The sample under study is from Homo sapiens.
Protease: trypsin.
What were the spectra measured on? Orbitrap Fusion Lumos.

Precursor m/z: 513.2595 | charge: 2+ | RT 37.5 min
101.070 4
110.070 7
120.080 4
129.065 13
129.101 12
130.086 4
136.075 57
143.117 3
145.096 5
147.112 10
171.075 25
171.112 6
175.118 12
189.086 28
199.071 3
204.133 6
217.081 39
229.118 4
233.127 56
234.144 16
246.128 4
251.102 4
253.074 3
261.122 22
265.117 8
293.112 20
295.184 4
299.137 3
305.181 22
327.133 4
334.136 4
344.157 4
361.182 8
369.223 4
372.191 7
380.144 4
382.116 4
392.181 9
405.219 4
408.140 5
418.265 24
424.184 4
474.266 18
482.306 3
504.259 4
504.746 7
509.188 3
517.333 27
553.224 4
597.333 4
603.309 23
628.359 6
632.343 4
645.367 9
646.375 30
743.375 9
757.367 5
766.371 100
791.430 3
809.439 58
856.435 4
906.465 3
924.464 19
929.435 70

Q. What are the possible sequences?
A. TDYEVLASK (99%)

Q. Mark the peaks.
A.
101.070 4 ?
110.070 7 ?
120.080 4 ?
129.065 13 ?
129.101 12 y1-H2O
130.086 4 y1-NH3
136.075 57 imm(Y)
143.117 3 ?
145.096 5 ?
147.112 10 y1
171.075 25 ?
171.112 6 ?
175.118 12 ?
189.086 28 a2
199.071 3 b2-H2O
204.133 6 ?
217.081 39 b2
229.118 4 internal-EV
233.127 56 ?
234.144 16 y2
246.128 4 ?
251.102 4 ?
253.074 3 ?
261.122 22 ?
265.117 8 internal-YE-CO
293.112 20 internal-YE
295.184 4 ?
299.137 3 ?
305.181 22 y3
327.133 4 ?
334.136 4 ?
344.157 4 ?
361.182 8 ?
369.223 4 ?
372.191 7 ?
380.144 4 b3
382.116 4 ?
392.181 9 internal-YEV
405.219 4 y7++
408.140 5 internal-DYE
418.265 24 y4
424.184 4 ?
474.266 18 ?
482.306 3 ?
504.259 4 precursor-H2O++
504.746 7 precursor-NH3++
509.188 3 b4
517.333 27 y5
553.224 4 ?
597.333 4 ?
603.309 23 ?
628.359 6 y6-H2O
632.343 4 ?
645.367 9 ?
646.375 30 y6
743.375 9 ?
757.367 5 ?
766.371 100 ?
791.430 3 y7-H2O
809.439 58 y7
856.435 4 ?
906.465 3 ?
924.464 19 y8
929.435 70 ?